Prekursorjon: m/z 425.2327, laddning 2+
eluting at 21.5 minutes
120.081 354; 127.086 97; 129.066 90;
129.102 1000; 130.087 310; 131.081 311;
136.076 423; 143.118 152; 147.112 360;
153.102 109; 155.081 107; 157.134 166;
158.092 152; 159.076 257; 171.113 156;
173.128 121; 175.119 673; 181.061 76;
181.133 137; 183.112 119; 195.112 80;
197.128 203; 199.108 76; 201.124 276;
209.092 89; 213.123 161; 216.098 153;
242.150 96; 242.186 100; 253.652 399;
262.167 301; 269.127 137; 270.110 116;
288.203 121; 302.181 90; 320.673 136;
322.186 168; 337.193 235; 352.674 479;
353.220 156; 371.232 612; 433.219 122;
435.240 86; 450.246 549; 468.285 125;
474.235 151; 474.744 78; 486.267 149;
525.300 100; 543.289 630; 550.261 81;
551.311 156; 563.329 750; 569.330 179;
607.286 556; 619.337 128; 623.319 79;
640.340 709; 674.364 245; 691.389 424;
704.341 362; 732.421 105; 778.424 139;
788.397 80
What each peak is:
- 175.119: y1 +R
- 322.186: y2 +F
- 450.246: y3 +Q
- 563.329: y4 +I
- 691.389: y5 +Q
- 778.424: y6 +S
- 159.076: b2 +AS
- 158.092: y1-NH3
- 433.219: y3-NH3
- 674.364: y5-NH3
- 269.127: b3-H2O
- 270.110: b3-NH3
- 131.081: a2
- 120.081: imm F
Sequence: ASQIQFR
Chance of being right: 99%
PTMs: none
Formula: C37H60N12O11
Theoretical neutral mass: 848.4505 Da
Precursor error: +0.5 ppm
Matched intensity: 29%
Precursor neutral mass: 848.451 Da

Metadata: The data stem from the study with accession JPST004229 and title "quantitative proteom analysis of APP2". In terms of species, the sample is from Arabidopsis thaliana. The digesting enzyme was trypsin. Mass spectrometer Orbitrap Exploris 480, fragmentation HCD.